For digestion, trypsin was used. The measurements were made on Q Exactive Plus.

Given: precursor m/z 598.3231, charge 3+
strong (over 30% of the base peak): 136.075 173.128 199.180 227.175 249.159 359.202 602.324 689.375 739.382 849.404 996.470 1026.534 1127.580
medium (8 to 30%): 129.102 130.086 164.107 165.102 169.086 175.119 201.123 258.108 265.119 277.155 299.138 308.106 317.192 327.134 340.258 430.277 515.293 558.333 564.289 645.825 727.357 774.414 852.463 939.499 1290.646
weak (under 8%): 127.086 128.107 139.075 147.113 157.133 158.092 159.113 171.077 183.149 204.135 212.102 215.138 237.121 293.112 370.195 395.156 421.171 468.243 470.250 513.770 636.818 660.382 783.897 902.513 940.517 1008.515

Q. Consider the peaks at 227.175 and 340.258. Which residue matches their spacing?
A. Gap of 113.083 observed, consistent with residue mass 113.084 for leucine or isoleucine (L/I).

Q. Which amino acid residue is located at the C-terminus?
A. It is arginine (R).

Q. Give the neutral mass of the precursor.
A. M = (m/z − 1.00728) × 3 = 1791.947 Da.

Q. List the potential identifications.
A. LLIYYTSSLHSGVPSR
Confidence: almost certain

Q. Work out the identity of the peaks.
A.
  175.119 y1
  359.202 y3
  515.293 y5
  602.324 y6
  739.382 y7
  370.195 y7^2
  852.463 y8
  939.499 y9
  470.250 y9^2
  1026.534 y10
  513.770 y10^2
  1127.580 y11
  564.289 y11^2
  1290.646 y12
  645.825 y12^2
  727.357 y13^2
  783.897 y14^2
  227.175 b2
  340.258 b3
  158.092 y1-17
  1008.515 y10-18
  636.818 y12-18^2
  199.180 a2
  237.121 internal-YT-28
  249.159 internal-IY-28
  265.119 internal-YT
  277.155 internal-IY
  299.138 internal-YY-28
  327.134 internal-YY
  136.075 Y immonium
Another precursor seems to contribute: TVFC[Carbamidomethyl]MQLAAR (2+), giving b2 201.123, y3 317.192, y4 430.277, y5 558.333, y6 689.375, y7 849.404, y8 996.470